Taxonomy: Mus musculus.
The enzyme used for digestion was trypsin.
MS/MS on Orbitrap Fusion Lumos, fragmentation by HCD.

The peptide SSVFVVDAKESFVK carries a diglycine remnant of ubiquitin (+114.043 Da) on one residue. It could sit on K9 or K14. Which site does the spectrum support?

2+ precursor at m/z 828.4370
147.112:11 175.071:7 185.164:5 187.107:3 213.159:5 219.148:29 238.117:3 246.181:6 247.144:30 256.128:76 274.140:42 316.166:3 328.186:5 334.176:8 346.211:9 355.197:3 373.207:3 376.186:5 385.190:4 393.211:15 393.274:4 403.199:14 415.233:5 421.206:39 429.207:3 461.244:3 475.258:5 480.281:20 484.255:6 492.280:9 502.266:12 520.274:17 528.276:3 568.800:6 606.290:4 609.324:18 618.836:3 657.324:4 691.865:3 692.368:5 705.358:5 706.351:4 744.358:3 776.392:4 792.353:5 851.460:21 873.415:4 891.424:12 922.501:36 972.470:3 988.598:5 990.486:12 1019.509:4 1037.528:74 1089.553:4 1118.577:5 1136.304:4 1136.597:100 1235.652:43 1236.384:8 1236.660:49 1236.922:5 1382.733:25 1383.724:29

The evidence from y1 at 147.112, y2 at 246.181 and y4 at 480.281 fits K9 and not K14. The position is K9, as in SSVFVVDAK(gg)ESFVK.

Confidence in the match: firm, 99%
Assigned peaks:
  147.112 y1
  246.181 y2
  480.281 y4
  609.324 y5
  851.460 y6
  922.501 y7
  1037.528 y8
  1136.597 y9
  568.800 y9 2+
  1235.652 y10
  1382.733 y11
  691.865 y11 2+
  175.071 b2
  274.140 b3
  421.206 b4
  520.274 b5
  1019.509 y8-H2O
  1118.577 y9-H2O
  256.128 b3-H2O
  403.199 b4-H2O
  502.266 b5-H2O
  393.211 a4
  492.280 a5
  187.107 int(SV)
  219.148 int(VF-CO)
  247.144 int(VF)
  316.166 int(SVF-H2O)
  334.176 int(SVF)
  346.211 int(VFV)
  429.207 int(DAK(gg))
  528.276 int(VDAK(gg))
  606.290 int(K(gg)ESF)
  692.368 y11 2+ isotope
  1236.660 y10 isotope
  1383.724 y11 isotope